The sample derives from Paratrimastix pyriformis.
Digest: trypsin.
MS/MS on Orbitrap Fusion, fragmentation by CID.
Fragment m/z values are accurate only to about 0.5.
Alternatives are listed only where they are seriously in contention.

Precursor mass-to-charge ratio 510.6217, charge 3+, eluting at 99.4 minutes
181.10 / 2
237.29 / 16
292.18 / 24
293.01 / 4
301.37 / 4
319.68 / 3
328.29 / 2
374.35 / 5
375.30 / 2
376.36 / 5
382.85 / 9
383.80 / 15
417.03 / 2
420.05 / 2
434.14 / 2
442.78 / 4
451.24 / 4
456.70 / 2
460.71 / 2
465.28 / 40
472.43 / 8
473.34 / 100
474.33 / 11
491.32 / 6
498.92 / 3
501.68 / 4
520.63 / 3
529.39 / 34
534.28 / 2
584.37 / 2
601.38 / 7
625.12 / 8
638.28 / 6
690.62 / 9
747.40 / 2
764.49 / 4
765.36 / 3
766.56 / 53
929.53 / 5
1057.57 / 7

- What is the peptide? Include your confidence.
  [TMT6plex]-FNFQYQPK[TMT6plex]
Estimated probability: 0.99
Could also be: none

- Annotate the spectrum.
  - y2 2+, 237.29
- y3 2+, 301.37
- y1, 376.36
- y4 2+, 382.85
- b4 2+, 383.80
- b5 2+, 465.28
- y2, 473.34
- b2, 491.32
- b6 2+, 529.39
- y3-NH3, 584.37
- y3, 601.38
- b3, 638.28
- y4, 764.49
- b4, 766.56
- b5, 929.53
- b6, 1057.57

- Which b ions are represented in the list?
  b2, b3, b4, b5 and b6.

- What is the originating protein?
  C2 domain-containing protein (PAPYR_3272, A0ABQ8UP78), residues 36 to 43.

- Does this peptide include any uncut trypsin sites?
  The peptide contains none.

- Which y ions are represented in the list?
  y1, y2, y3 and y4.